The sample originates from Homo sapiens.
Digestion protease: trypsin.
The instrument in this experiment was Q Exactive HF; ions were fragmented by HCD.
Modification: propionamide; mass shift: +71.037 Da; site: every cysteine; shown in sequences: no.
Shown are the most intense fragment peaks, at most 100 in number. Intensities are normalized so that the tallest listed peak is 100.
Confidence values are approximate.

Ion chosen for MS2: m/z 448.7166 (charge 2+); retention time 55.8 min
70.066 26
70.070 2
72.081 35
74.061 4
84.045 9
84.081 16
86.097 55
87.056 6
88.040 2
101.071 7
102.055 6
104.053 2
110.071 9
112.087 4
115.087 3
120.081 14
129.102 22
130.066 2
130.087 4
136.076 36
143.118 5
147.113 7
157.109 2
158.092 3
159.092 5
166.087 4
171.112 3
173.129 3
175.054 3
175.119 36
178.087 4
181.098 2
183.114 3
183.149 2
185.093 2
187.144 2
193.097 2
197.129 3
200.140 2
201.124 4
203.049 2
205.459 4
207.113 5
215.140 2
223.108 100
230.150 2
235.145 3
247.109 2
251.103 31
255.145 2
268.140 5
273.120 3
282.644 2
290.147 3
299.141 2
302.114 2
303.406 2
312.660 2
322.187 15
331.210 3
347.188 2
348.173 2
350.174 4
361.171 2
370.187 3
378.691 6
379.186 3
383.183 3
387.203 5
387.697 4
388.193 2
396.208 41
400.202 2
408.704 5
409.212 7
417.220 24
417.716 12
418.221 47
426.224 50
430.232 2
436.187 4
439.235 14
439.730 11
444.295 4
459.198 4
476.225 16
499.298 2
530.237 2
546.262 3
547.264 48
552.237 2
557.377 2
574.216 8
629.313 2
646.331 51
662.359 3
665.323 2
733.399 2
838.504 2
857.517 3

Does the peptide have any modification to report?
None.

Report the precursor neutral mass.
The value is 895.419 Da, the product of (m/z − 1.00728) and 2.

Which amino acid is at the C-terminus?
Arginine, R.

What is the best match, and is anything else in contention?
SYVAWDR (prob. 99%)

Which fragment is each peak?
V immonium 72.081
D immonium 88.040
R-NH3 immonium 112.087
Y immonium 136.076
y1-H2O+ 157.109
y1-NH3+ 158.092
W immonium 159.092
y1+ 175.119
a2+ 223.108
b2+ 251.103
y2-NH3+ 273.120
y2+ 290.147
b3+ 350.174
y3-NH3+ 459.198
y3+ 476.225
y4-NH3+ 530.237
y4+ 547.264
y5-NH3+ 629.313
y5+ 646.331

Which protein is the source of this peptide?
DNA-dependent protein kinase catalytic subunit (PRKDC, P78527), residues 882 to 888.

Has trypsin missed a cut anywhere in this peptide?
The peptide contains none.

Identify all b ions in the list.
b2 and b3.